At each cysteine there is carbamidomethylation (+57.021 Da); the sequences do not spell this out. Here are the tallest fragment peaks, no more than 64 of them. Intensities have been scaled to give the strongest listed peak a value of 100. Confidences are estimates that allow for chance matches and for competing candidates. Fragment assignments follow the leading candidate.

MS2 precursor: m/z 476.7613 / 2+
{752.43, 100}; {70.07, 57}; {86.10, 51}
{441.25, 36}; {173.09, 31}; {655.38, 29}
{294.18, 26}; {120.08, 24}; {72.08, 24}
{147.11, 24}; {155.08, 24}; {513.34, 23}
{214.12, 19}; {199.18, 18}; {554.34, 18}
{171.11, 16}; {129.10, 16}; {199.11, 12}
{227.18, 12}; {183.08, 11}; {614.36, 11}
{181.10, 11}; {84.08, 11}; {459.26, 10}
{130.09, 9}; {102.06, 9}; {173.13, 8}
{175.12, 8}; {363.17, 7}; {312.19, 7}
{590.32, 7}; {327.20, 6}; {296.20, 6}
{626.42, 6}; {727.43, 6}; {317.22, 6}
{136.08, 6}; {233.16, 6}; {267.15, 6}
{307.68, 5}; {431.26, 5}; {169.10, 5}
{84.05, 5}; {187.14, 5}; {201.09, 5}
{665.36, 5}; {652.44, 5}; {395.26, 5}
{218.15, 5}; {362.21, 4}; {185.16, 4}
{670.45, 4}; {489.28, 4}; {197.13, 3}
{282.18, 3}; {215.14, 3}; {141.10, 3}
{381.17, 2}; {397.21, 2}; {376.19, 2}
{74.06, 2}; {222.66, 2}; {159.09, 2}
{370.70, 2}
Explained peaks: imm(P) (70.07) | imm(T) (74.06) | imm(E-H2O) (84.05) | imm(K-NH3) (84.08) | imm(L/I) (86.10) | a1 (102.06) | imm(F) (120.08) | y1-H2O (129.10) | y1-NH3 (130.09) | int(AP-CO) (141.10) | y1 (147.11) | int(AP) (169.10) | int(PT-CO) (171.11) | a2 (173.09) | int(PT-H2O) (181.10) | b2-H2O (183.08) | int(TI-CO) (187.14) | int(TI-H2O) (197.13) | int(PT) (199.11) | b2 (201.09) | int(TI) (215.14) | y2 (294.18) | int(PTI) (312.19) | int(TIF) (362.21) | b4-H2O (381.17) | y3 (441.25) | int(PTIF) (459.26) | y4 (554.34) | y5 (655.38) | y6 (752.43)
Candidate: EAPTIFFK
Confidence: near certain
Modified residues: none
Elemental formula: C47H69N9O12
Theoretical neutral mass: 951.5066 Da
Precursor error: +1.6 ppm
Explained intensity: 67%
Cleavages seen: 6 of 7
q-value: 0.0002
Precursor neutral mass: 951.508 Da

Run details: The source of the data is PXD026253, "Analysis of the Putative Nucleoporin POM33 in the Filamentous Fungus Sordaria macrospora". Origin (species): Sordaria macrospora. The sample: material: mycelium; medium: biomalt maize medium (BMM), liquid; time: 3 days growth; extract: anti-TagRFP-T pulldown, in-gel tryptic digest. The protease used was trypsin. Spectra were acquired on Q Exactive HF. These are deconvoluted peaks, so an ion of higher charge, the precursor included, can appear at its 1+ m/z.